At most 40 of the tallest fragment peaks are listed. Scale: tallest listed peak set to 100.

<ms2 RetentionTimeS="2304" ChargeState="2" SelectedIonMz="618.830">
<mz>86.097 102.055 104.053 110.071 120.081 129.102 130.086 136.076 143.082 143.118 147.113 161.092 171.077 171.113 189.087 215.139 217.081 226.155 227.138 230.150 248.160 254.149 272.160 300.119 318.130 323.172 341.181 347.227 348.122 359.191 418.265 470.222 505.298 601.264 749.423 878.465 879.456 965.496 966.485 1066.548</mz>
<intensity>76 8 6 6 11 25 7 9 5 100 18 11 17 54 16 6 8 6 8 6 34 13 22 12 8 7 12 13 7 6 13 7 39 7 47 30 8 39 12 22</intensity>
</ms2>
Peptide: GLTSEMISAVTK, near certain, 99%
Cleavages seen: 9 of 11 | Source protein: Ethanolamine ammonia-lyase large subunit (eutB, E6MIA1) | Location: 116-127 | Protein's organism: Pseudoramibacter alactolyticus | Measured neutral mass: 1235.645 Da | Order not fixed by the main ion series: G1-L2, M6-I7
Fragment annotation:
147.113 → y1
248.160 → y2
347.227 → y3
418.265 → y4
505.298 → y5
749.423 → y7
878.465 → y8
965.496 → y9
1066.548 → y10
171.113 → b2
272.160 → b3
359.191 → b4
129.102 → y1-H2O
130.086 → y1-NH3
230.150 → y2-H2O
254.149 → b3-H2O
341.181 → b4-H2O
470.222 → b5-H2O
601.264 → b6-H2O
143.118 → a2
161.092 → internal-TS-CO
171.077 → internal-TS-H2O
189.087 → internal-TS
215.139 → internal-LT
217.081 → internal-SE
300.119 → internal-TSE-H2O
318.130 → internal-TSE
348.122 → internal-SEM
86.097 → Imm-L/I
102.055 → Imm-E
104.053 → Imm-M

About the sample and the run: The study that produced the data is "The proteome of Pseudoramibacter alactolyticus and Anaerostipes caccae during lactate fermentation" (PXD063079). Species in the dataset: Anaerostipes caccae and Pseudoramibacter alactolyticus. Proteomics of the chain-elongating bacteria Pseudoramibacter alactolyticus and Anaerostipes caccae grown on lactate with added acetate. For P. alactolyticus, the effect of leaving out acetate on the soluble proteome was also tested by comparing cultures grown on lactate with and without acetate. Sample details: material: cells; time: mid-exponential phase. Proteins were proteolysed with trypsin. How were the spectra acquired? On Q Exactive, using HCD.